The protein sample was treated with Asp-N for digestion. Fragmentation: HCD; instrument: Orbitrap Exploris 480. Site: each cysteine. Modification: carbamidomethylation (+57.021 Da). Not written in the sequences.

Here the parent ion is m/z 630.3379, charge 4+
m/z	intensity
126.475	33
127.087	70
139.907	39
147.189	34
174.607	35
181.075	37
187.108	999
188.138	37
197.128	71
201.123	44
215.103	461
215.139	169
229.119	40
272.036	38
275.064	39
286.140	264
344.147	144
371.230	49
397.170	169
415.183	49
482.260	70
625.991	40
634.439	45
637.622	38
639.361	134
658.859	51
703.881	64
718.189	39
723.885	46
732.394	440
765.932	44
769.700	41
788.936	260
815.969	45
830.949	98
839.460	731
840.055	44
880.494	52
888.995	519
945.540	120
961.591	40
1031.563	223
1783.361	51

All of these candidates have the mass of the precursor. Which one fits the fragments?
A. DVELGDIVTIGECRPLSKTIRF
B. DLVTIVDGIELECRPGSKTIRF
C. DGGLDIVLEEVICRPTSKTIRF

A - DVELGDIVTIGECRPLSKTIRF.

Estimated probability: 99%
Labelled peaks:
* 187.11 = a2
* 197.13 = int. TI-H2O
* 201.12 = int. VT
* 215.10 = b2
* 215.14 = int. TI
* 229.12 = int. VE
* 286.14 = int. LGD
* 344.15 = b3
* 371.23 = int. VTIG
* 415.18 = int. ELGD
* 639.36 = y10(2+)
* 703.88 = y11(2+)
* 723.89 = y12-NH3(2+)
* 732.39 = y12(2+)
* 788.94 = y13(2+)
* 830.95 = y14-NH3(2+)
* 839.46 = y14(2+)
* 889.00 = y15(2+)
* 945.54 = y16(2+)
* 961.59 = y8
* 1031.56 = y18(2+)